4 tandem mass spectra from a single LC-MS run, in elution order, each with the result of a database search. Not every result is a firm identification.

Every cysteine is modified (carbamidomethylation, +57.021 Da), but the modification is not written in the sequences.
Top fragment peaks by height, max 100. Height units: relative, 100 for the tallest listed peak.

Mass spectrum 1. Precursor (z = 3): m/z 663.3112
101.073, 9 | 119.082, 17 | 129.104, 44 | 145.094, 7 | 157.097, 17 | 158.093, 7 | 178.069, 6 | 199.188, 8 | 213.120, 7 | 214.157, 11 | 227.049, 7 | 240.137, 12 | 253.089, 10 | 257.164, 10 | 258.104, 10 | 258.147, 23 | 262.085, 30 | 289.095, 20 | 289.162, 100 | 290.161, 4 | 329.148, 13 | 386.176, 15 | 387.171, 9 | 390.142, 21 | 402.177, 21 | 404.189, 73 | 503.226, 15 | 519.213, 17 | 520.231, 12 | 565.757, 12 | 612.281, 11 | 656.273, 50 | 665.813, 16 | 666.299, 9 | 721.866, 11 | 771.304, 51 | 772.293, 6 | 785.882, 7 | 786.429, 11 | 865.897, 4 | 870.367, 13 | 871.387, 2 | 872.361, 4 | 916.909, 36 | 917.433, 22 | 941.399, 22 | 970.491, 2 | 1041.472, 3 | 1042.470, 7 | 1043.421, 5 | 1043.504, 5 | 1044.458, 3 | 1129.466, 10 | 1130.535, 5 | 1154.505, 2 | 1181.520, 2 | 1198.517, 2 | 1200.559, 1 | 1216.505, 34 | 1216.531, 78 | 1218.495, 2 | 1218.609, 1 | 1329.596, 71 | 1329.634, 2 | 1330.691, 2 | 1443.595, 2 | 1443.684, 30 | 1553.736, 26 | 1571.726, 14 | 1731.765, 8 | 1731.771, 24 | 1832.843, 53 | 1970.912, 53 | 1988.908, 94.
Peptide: unidentified

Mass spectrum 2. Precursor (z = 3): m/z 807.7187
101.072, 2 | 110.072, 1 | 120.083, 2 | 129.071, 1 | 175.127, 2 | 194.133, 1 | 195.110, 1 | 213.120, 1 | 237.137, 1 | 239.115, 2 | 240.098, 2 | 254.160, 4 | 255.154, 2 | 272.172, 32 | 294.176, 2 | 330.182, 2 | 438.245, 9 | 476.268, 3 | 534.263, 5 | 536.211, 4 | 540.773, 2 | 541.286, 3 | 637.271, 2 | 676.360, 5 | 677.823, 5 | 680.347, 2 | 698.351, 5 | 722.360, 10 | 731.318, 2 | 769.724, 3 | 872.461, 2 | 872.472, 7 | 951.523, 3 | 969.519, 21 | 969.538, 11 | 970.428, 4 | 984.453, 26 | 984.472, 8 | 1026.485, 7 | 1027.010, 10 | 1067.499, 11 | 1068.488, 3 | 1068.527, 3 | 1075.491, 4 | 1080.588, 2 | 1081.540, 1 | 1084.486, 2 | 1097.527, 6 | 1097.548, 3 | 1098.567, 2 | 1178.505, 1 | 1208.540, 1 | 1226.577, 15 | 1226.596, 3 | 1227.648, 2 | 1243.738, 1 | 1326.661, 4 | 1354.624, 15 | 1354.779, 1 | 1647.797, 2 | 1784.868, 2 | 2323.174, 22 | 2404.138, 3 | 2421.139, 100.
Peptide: PRPAAGGDFDIEQPPVHTPS(+79.97)PR, probability 95%
Precursor error: +2.8 ppm
Explained intensity: 70%
Annotated peaks:
101.07	Imm-Q
110.07	Imm-H
120.08	Imm-F
237.14	b2-NH3
239.12	int HT
254.16	b2
272.17	y2
438.25	y4-H3PO4
476.27	b5-NH3
534.26	y9(2+)
637.27	y5
676.36	y6-H3PO4
677.82	b13(2+)
722.36	b8
872.47	y8-H3PO4
969.52	y9-H3PO4
984.45	b10
1026.49	b20-H3PO4(2+)
1067.50	y9
1075.49	b20(2+)
1084.49	y20(2+)
1097.53	b11
1226.58	b12
1354.62	b13
1647.80	b16
1784.87	b17
2421.14	prec

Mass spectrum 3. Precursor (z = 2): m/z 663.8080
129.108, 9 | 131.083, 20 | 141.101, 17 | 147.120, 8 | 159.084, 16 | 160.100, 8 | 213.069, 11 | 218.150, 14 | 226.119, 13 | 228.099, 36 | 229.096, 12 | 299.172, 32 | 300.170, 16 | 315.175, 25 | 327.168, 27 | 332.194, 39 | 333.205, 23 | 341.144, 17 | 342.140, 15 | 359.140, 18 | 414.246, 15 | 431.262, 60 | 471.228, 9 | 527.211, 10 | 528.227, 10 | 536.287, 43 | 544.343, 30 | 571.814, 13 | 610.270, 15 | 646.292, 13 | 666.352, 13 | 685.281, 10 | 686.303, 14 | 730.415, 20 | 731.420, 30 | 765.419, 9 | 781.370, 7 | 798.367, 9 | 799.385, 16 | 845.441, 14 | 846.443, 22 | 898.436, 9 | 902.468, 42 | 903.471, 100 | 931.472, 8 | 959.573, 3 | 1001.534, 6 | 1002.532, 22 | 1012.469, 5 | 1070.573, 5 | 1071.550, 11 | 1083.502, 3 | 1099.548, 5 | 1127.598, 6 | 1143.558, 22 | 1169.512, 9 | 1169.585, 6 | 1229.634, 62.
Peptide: S(+79.97)ASVGDWIVNAK, probability 55% or SAS(+79.97)VGDWIVNAK, probability 45%
The doubt is over which residue is modified.
Annotated peaks (top candidate):
218.15	y2
228.10	b3-H3PO4
327.17	b4-H3PO4
332.19	y3
431.26	y4
536.29	y10-NH3(2+)
544.34	y5
685.28	b7-H3PO4
730.42	y6
798.37	b8-H3PO4
845.44	y7
902.47	y8
1001.53	y9
1070.57	y10-H2O
1071.55	y10-NH3

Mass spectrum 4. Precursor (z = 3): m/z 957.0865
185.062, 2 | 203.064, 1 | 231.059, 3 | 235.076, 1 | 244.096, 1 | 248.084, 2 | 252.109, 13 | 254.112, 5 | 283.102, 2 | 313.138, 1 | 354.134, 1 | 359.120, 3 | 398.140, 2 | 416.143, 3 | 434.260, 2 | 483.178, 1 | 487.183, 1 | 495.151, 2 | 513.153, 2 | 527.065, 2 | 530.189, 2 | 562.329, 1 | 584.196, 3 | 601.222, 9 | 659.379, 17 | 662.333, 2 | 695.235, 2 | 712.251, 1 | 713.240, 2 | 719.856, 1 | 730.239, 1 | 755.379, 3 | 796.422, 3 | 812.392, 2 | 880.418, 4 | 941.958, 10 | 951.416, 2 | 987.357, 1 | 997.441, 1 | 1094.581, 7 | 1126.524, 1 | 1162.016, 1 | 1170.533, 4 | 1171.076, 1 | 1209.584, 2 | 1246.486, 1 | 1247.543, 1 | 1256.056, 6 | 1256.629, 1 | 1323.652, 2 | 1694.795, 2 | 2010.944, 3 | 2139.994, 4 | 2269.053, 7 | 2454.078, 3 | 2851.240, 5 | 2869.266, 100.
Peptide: DDQGNAEEQSTANADNN(+0.98)GQIHPGASTVK, probability 85% or DDQGNAEEQSTANADN(+0.98)NGQIHPGASTVK, probability 10%
The doubt is over which residue is modified.
Precursor error: -0.6 ppm
Explained intensity: 80%
Annotated peaks (top candidate):
203.06	a2
231.06	b2
359.12	b3
416.14	b4
434.26	y4
513.15	b5-NH3
530.19	b5
562.33	y6
584.20	b6-NH3
601.22	b6
659.38	y7
662.33	y13(2+)
712.25	b7-H2O
713.24	b7-NH3
719.86	y14(2+)
755.38	y15(2+)
796.42	y8
812.39	y16(2+)
941.96	y19(2+)
951.42	prec-NH3(3+)
987.36	b9
1094.58	y11
1126.52	y22-NH3(2+)
1162.02	y23-NH3(2+)
1170.53	y23(2+)
1246.49	b12
1247.54	y25-NH3(2+)
1256.06	y25(2+)
1323.65	y13
1694.80	y17
2010.94	y20
2139.99	y21
2269.05	y22
2454.08	y24
2869.27	prec

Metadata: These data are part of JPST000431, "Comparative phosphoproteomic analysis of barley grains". The study asks how abscisic acid signalling through protein phosphorylation changes during after-ripening, when barley seed dormancy is lost. Phosphoproteomes of embryos from barley grains were compared. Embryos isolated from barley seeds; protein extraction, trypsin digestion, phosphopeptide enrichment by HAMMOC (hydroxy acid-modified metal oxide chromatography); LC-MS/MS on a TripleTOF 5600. The sample: organism: Hordeum vulgare; material: seed embryo; extract: phosphopeptide enrichment (HAMMOC). Cleavage enzyme: trypsin. Instrument = TripleTOF 5600.